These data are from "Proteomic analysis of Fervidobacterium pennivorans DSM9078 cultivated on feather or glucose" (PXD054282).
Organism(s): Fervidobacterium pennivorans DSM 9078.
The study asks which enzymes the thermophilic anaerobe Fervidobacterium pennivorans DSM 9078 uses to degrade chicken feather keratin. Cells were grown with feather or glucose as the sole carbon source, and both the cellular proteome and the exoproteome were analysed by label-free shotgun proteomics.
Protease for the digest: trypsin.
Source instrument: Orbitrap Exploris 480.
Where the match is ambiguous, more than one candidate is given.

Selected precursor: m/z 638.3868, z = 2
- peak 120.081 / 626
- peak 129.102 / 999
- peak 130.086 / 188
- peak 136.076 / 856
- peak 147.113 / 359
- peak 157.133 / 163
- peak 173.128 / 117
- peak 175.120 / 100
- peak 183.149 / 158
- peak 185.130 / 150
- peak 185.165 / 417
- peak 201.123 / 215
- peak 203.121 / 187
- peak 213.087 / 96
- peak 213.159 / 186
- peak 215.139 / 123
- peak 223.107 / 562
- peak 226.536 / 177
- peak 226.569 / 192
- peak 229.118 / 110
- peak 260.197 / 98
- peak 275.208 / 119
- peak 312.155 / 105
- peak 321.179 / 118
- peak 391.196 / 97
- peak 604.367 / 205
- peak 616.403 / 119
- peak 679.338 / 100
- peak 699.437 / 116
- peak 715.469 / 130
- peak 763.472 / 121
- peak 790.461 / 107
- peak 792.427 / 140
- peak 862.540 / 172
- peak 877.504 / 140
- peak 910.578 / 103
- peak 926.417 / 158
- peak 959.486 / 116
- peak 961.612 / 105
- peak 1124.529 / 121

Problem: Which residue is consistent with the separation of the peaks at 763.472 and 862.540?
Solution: The residue mass of valine (V) is 99.068, which matches the gap of 99.068.

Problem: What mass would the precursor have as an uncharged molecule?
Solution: First m/z − 1.00728, then × 2: 1274.759 Da.

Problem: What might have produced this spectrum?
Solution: QSVVVNYLLLK
Probability correct: 0.99

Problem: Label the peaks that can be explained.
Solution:
ion	m/z
y1	147.113
y2	260.197
y6	763.472
y7	862.540
y8	961.612
y1-18	129.102
y1-17	130.086
imm. Y	136.076
Probably co-isolated: FDKFSVSDLSSVALVSSK, charge 3, m/z 639.34; its peaks: y3 321.179, b3 391.196, y6 604.367, y9 877.504